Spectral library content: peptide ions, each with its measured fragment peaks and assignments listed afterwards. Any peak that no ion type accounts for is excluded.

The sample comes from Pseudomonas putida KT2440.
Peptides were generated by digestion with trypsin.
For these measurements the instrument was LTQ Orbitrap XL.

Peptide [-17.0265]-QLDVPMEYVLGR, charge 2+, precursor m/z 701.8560
[136.075:10] [immonium Y]
[175.119:9] [y1]
[225.124:2] [b2]
[340.149:23] [b3]
[358.143:5] [internal PME]
[482.749:29] [y8(2+)]
[607.355:9] [y5]
[736.400:16] [y6]
[867.444:8] [y7]
[964.491:100] [y8]
Conf.: very strong

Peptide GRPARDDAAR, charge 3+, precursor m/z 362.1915
[112.087:3] [immonium R-17]
[175.119:26] [y1]
[197.103:44] [b2-17]
[214.129:18] [b2]
[291.149:12] [y8(3+)]
[317.192:36] [y3]
[327.177:7] [b6(2+)]
[356.518:3] [prec-17(3+)]
[384.691:56] [b7(2+)]
[420.208:7] [b8(2+)]
[432.217:6] [y4]
[436.222:100] [y8(2+)]
[455.727:3] [b9(2+)]
[547.248:3] [y5]
Conf.: very strong